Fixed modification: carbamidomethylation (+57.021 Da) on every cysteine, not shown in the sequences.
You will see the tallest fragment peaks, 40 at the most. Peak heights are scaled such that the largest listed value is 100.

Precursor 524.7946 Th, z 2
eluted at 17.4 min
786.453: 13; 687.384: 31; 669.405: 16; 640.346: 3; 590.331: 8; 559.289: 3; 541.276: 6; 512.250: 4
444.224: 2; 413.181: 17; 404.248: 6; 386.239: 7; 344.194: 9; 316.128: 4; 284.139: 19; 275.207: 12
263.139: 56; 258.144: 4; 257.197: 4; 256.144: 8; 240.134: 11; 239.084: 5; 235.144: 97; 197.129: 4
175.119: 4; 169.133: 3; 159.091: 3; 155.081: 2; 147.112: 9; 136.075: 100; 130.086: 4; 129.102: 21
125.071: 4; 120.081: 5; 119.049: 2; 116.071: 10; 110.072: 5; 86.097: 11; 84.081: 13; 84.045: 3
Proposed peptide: YVVPWEKK
Assignment confidence: 99%
Other candidates: none
Molecular formula: C52H77N11O12
Mass error: -0.6 ppm
Explained intensity: 87%
Bond coverage: 6 of 7
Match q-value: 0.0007
Taxon: Homo sapiens
Matched peaks: 147.112: y1, 275.207: y2, 404.248: y3, 590.331: y4, 687.384: y5, 344.194: y5(2+), 786.453: y6, 263.139: b2, 129.102: y1-18, 130.086: y1-17, 257.197: y2-18, 386.239: y3-18, 235.144: a2, 169.133: int VP-28, 197.129: int VP, 240.134: int EK-18, 256.144: int PW-28, 258.144: int EK, 284.139: int PW, 316.128: int WE, 413.181: int PWE, 444.224: int WEK, 512.250: int VPWE, 541.276: int PWEK, 84.045: E-18 immonium, 84.081: K-17 immonium, 136.075: Y immonium, 159.091: W immonium

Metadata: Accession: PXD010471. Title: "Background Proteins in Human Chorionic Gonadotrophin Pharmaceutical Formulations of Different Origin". In terms of species, the sample is from Homo sapiens. The proteins underwent trypsin digestion. The spectra come from Q Exactive, and fragmentation was by HCD.